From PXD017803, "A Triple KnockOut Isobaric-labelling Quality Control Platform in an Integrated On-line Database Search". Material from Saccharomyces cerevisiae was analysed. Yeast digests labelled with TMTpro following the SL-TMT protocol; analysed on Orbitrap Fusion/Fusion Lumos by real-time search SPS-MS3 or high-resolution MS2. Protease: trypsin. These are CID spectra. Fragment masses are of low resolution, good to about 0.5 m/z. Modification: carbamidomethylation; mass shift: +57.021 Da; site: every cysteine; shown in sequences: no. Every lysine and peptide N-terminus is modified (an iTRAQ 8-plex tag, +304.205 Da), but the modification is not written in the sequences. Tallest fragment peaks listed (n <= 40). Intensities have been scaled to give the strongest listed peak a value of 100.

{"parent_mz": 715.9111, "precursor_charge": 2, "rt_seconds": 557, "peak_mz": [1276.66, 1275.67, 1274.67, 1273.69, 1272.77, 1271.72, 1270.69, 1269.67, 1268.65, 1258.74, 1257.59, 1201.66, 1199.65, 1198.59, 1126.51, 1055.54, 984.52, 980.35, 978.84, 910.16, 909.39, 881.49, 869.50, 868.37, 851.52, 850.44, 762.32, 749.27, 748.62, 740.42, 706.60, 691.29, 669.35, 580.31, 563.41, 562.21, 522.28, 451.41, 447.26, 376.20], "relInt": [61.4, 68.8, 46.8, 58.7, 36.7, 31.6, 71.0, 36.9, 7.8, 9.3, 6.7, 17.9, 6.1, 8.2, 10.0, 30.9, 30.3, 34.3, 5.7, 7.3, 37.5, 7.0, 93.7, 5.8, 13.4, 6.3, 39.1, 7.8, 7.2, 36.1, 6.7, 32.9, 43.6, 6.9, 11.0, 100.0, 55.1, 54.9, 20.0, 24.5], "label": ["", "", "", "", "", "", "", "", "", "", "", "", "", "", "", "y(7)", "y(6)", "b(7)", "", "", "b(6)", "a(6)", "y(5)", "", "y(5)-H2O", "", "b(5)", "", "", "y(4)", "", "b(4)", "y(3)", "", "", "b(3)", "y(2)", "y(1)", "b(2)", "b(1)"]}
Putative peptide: AADEAFAK
How sure: confident
Close rivals: none in contention
PTMs: only the fixed ones
Formula: C50[13C]14H103N15[15N]2O19
Precursor error: +3.5 ppm
Bond coverage: 7 of 7
Measured neutral mass: 1429.808 Da